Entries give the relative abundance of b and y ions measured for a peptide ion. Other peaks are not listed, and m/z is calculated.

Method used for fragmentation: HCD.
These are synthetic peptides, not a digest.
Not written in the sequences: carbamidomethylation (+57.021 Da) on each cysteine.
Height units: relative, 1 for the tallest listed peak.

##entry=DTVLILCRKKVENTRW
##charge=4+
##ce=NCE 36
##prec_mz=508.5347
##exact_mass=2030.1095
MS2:
  205.097 (0.140) = y1
  217.082 (0.360) = b2
  316.150 (0.040) = b3
  361.198 (0.020) = y2
  429.234 (0.010) = b4
  459.579 (0.020) = y10^3
  462.246 (0.040) = y3
  466.751 (0.030) = y7^2
  497.273 (0.200) = y11^3
  534.968 (0.390) = y12^3
  572.663 (0.600) = y13^3
  576.289 (0.110) = y4
  605.686 (0.150) = y14^3
  608.849 (0.050) = y9^2
  688.864 (0.320) = y10^2
  705.331 (0.150) = y5
  745.406 (1.000) = y11^2
  801.948 (0.750) = y12^2
  804.400 (0.160) = y6
  858.491 (0.190) = y13^2
  932.495 (0.040) = y7
  1060.590 (0.030) = y8

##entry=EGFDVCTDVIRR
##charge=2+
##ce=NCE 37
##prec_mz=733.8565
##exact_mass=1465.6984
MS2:
  175.119 (0.660) = y1
  187.071 (0.160) = b2
  331.220 (0.030) = y2
  334.140 (0.050) = b3
  380.227 (0.060) = y6^2
  444.304 (0.030) = y3
  449.167 (0.220) = b4
  460.243 (0.180) = y7^2
  509.777 (1.000) = y8^2
  543.373 (0.300) = y4
  548.235 (0.050) = b5
  567.290 (0.100) = y9^2
  640.824 (0.070) = y10^2
  658.399 (0.050) = y5
  669.335 (0.260) = y11^2
  708.266 (0.020) = b6
  759.447 (0.080) = y6
  919.478 (0.130) = y7
  924.340 (0.030) = b8
  1018.546 (0.030) = y8
  1133.573 (0.030) = y9
  1292.594 (0.080) = b11

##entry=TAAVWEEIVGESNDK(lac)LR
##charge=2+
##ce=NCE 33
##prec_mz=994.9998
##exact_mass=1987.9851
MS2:
  173.092 (0.266) = b2
  175.119 (0.292) = y1
  244.129 (0.581) = b3
  288.203 (0.048) = y2
  343.198 (0.143) = b4
  488.319 (0.189) = y3
  529.277 (0.065) = b5
  603.346 (0.044) = y4
  658.320 (0.094) = b6
  717.389 (0.047) = y5
  787.362 (0.077) = b7
  804.421 (0.237) = y6
  900.446 (0.049) = b8
  933.464 (0.139) = y7
  990.485 (1.000) = y8
  1089.553 (0.600) = y9
  1202.638 (0.321) = y10
  1331.680 (0.291) = y11
  1460.723 (0.279) = y12
  1646.802 (0.244) = y13

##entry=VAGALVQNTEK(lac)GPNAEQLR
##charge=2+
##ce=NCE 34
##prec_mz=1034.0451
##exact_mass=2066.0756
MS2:
  171.113 (0.073) = b2
  175.119 (0.304) = y1
  228.134 (0.257) = b3
  288.203 (0.049) = y2
  299.171 (0.400) = b4
  412.255 (0.541) = b5
  416.262 (0.134) = y3
  511.324 (0.086) = b6
  545.304 (0.127) = y4
  616.341 (0.118) = y5
  639.382 (0.029) = b7
  753.425 (0.030) = b8
  827.437 (0.402) = y7
  884.458 (1.000) = y8
  1084.575 (0.504) = y9
  1213.617 (0.343) = y10
  1314.665 (0.353) = y11
  1428.708 (0.586) = y12
  1556.766 (0.680) = y13
  1655.835 (0.301) = y14
  1768.919 (0.046) = y15

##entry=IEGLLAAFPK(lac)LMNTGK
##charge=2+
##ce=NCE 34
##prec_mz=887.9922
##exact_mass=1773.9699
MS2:
  147.113 (0.062) = y1
  204.134 (0.059) = y2
  243.134 (0.385) = b2
  300.155 (0.992) = b3
  305.182 (0.086) = y3
  413.239 (0.275) = b4
  419.225 (0.187) = y4
  480.763 (0.036) = y8^2
  526.324 (0.023) = b5
  550.265 (0.277) = y5
  554.297 (0.021) = y9^2
  597.361 (0.023) = b6
  663.349 (0.267) = y6
  668.398 (0.029) = b7
  831.450 (0.031) = y15^2
  863.466 (0.071) = y7
  960.518 (1.000) = y8
  1107.587 (0.381) = y9
  1178.624 (0.299) = y10
  1249.661 (0.334) = y11
  1362.745 (0.183) = y12
  1532.850 (0.045) = y14

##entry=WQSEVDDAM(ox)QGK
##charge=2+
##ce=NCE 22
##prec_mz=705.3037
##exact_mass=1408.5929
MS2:
  147.113 (0.010) = y1
  204.134 (0.060) = y2
  315.145 (0.950) = b2
  332.193 (0.060) = y3
  402.177 (0.100) = b3
  479.228 (0.050) = y4
  531.220 (0.080) = b4
  550.265 (0.080) = y5
  612.264 (0.110) = y11^2
  630.288 (0.070) = b5
  665.292 (0.130) = y6
  745.315 (0.040) = b6
  780.319 (0.260) = y7
  860.342 (0.020) = b7
  879.388 (0.180) = y8
  1008.430 (0.120) = y9
  1078.415 (0.030) = b9
  1095.462 (1.000) = y10
  1206.473 (0.050) = b10
  1223.521 (0.030) = y11

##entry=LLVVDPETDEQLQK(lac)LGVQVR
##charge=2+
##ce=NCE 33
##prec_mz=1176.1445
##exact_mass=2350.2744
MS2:
  175.119 (0.198) = y1
  227.175 (1.000) = b2
  274.187 (0.068) = y2
  326.244 (0.424) = b3
  402.246 (0.250) = y3
  425.312 (0.027) = b4
  501.314 (0.075) = y4
  540.339 (0.049) = b5
  558.336 (0.501) = y5
  671.420 (0.310) = y6
  871.536 (0.279) = y7
  897.480 (0.030) = b15^2
  906.479 (0.060) = y15^2
  999.595 (0.296) = y8
  1112.679 (0.223) = y9
  1240.737 (0.159) = y10
  1352.694 (0.022) = b12
  1369.780 (0.201) = y11
  1484.807 (0.167) = y12
  1585.854 (0.176) = y13
  1714.897 (0.038) = y14
  1793.953 (0.028) = b15
  1811.950 (0.559) = y15
  1926.977 (0.133) = y16

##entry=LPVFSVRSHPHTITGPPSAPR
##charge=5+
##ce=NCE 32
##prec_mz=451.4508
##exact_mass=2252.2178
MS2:
  175.119 (0.100) = y1
  211.144 (0.080) = b2
  264.150 (0.040) = y5^2
  272.172 (0.150) = y2
  310.213 (0.020) = b3
  312.677 (0.050) = y6^2
  343.209 (0.090) = y3
  419.900 (0.020) = b11^3
  430.241 (0.420) = y4
  448.253 (0.030) = y9^2
  453.582 (0.120) = b12^3
  485.588 (0.030) = y14^3
  491.277 (0.030) = b13^3
  512.290 (0.030) = b9^2
  527.294 (1.000) = y5
  543.967 (0.080) = b15^3
  560.817 (0.020) = b10^2
  615.833 (0.030) = y12^2
  624.346 (0.040) = y6
  629.346 (0.040) = b11^2
  661.358 (0.130) = b19^3
  679.870 (0.080) = b12^2
  681.368 (0.020) = y7
  782.416 (0.020) = y8
  815.447 (0.030) = b15^2
  1023.573 (0.020) = b9

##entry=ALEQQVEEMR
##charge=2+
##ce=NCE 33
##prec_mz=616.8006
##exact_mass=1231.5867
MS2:
  175.119 (0.542) = y1
  185.128 (0.652) = b2
  306.159 (0.462) = y2
  314.171 (0.133) = b3
  435.202 (0.386) = y3
  442.230 (0.096) = b4
  564.245 (0.876) = y4
  570.288 (0.049) = b5
  663.313 (0.892) = y5
  791.372 (0.851) = y6
  919.430 (0.770) = y7
  1048.473 (1.000) = y8

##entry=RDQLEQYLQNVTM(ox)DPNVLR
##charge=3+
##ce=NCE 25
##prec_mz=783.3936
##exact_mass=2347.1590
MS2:
  175.119 (0.090) = y1
  272.135 (0.010) = b2
  288.203 (0.130) = y2
  299.687 (0.010) = y5^2
  321.664 (0.030) = b5^2
  385.693 (0.090) = b6^2
  387.271 (0.020) = y3
  400.194 (0.030) = b3
  430.718 (0.030) = y7^2
  467.225 (0.250) = b7^2
  481.242 (0.180) = y8^2
  501.314 (0.010) = y4
  513.278 (0.100) = b4
  523.767 (0.150) = b8^2
  530.776 (0.050) = y9^2
  587.798 (0.150) = y10^2
  598.367 (0.540) = y5
  642.321 (0.150) = b5
  644.818 (0.300) = b10^2
  651.827 (0.060) = y11^2
  694.352 (0.480) = b11^2
  708.369 (0.020) = y12^2
  713.394 (0.250) = y6
  744.876 (0.060) = b12^2
  770.379 (0.450) = b6
  789.901 (0.010) = y13^2
  818.393 (0.020) = b13^2
  860.429 (0.260) = y7
  933.442 (0.590) = b7
  961.477 (1.000) = y8
  1030.989 (0.040) = b17^2
  1046.526 (0.430) = b8
  1060.546 (0.150) = y9
  1174.589 (0.500) = y10
  1288.628 (0.120) = b10
  1302.647 (0.130) = y11
  1387.696 (0.090) = b11
  1415.731 (0.020) = y12
  1488.744 (0.010) = b12